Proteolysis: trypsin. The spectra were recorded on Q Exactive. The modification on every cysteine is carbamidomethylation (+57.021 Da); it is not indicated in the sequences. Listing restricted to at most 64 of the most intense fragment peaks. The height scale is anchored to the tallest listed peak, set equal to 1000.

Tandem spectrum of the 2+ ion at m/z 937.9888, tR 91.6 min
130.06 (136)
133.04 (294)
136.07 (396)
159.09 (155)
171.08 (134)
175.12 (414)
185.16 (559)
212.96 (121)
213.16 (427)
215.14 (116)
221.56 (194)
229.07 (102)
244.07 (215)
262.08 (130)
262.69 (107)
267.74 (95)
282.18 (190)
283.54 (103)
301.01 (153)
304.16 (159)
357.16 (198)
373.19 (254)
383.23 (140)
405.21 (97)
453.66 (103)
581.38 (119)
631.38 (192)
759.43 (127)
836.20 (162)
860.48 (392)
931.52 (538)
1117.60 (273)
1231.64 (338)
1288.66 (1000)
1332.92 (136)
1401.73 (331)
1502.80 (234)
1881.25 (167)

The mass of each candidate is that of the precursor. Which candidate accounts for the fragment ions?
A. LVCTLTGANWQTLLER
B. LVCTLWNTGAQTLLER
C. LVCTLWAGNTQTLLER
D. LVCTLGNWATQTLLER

Option D: LVCTLGNWATQTLLER. Matched b and y ion counts: 9 for A, 9 for B, 10 for C and 13 for D.

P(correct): 99%
Marked peaks:
y1: 175.12
y2: 304.16
y5: 631.38
y6: 759.43
y7: 860.48
y8: 931.52
y9: 1117.60
y10: 1231.64
y11: 1288.66
y12: 1401.73
y13: 1502.80
b2: 213.16
b3: 373.19
a2: 185.16
internal TL: 215.14
internal CT-H2O: 244.07
internal CT: 262.08
imm. C(cam): 133.04
imm. W: 159.09